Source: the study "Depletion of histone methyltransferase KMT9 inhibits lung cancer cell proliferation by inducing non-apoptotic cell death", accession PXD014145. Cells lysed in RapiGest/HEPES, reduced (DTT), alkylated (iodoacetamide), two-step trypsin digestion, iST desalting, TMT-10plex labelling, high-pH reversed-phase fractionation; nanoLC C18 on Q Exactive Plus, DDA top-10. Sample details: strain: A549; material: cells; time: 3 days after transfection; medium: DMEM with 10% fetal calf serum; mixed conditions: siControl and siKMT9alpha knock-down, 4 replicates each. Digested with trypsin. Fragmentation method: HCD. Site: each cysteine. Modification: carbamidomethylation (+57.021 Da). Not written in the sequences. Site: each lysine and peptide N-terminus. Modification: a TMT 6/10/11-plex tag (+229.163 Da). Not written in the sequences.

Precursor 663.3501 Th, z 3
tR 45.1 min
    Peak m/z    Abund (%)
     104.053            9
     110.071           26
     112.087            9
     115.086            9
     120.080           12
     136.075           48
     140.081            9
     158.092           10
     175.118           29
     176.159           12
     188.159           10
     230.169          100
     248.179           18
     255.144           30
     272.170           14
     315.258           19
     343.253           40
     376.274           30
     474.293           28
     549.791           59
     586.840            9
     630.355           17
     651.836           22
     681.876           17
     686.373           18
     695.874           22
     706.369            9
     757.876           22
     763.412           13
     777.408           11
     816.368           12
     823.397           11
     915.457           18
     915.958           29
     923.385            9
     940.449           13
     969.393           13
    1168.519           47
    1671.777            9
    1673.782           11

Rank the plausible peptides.
LMPDKESMYYPR
Reliability: 0.99

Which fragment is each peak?
104.05	imm. M
112.09	imm. R-NH3
136.08	imm. Y
158.09	y1-NH3
175.12	y1
230.17	cleaved tag
255.14	y2-NH3
272.17	y2
315.26	a1
343.25	b1
474.29	b2
586.84	b6++
630.36	b7++
651.84	y8++
686.37	b4
695.87	b8++
757.88	y10++
777.41	b9++
816.37	y6
823.40	y11++

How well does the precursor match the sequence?
Calc. m/z 663.3510, error -1.4 ppm.

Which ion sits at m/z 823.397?
For m/z 823.397, the assignment is y11++: the last 11 residues (MPDKESMYYPR), charge 2+.